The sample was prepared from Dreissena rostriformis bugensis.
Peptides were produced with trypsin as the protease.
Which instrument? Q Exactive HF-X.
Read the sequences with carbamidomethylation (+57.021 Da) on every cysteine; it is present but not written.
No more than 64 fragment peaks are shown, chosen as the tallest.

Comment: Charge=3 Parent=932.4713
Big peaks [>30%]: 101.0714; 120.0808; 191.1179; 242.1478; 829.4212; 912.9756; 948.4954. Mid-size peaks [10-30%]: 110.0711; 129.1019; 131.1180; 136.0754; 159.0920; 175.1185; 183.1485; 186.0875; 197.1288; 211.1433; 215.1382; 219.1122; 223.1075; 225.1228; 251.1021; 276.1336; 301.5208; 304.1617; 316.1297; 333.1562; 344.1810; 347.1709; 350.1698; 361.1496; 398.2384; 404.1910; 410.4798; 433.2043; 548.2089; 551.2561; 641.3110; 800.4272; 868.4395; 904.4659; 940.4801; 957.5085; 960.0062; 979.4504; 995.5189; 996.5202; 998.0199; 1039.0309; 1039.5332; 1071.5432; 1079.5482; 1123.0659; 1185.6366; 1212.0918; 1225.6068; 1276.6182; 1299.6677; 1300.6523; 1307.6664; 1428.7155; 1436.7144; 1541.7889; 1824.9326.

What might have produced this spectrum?
AFQGFSYVAPSVLEDLNKPWIEER
Est. probability: 99%
Other candidates: n/a

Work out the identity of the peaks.
Q immonium 101.0714, F immonium 120.0808, Y immonium 136.0754, W immonium 159.0920, y1 175.1185, int QG 186.0875, a2 191.1179, b2 219.1122, int SY-CO 223.1075, int SY 251.1021, int FQ 276.1336, y2 304.1617, int FQG 333.1562, b3 347.1709, int SYV 350.1698, b4 404.1910, y3 433.2043, b5 551.2561, int PSVLED 641.3110, y6 829.4212, y15-NH3(2+) 904.4659, y15(2+) 912.9756, y7-NH3 940.4801, y16(2+) 948.4954, y7 957.5085, y17(2+) 998.0199, y8 1071.5432, y18(2+) 1079.5482, y19(2+) 1123.0659, y10 1299.6677, y11 1428.7155, y12 1541.7889, y15 1824.9326

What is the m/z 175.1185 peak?
The peak at m/z 175.1185 comes from y1, that is, the last residue (R), charge 1+.

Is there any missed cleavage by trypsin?
It has none.

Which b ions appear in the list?
b2, b3, b4 and b5.

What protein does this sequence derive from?
Ribosomal protein S6 kinase (DPMN_015998, A0A9D4N8U9, Dreissena polymorpha), residues 500 to 523.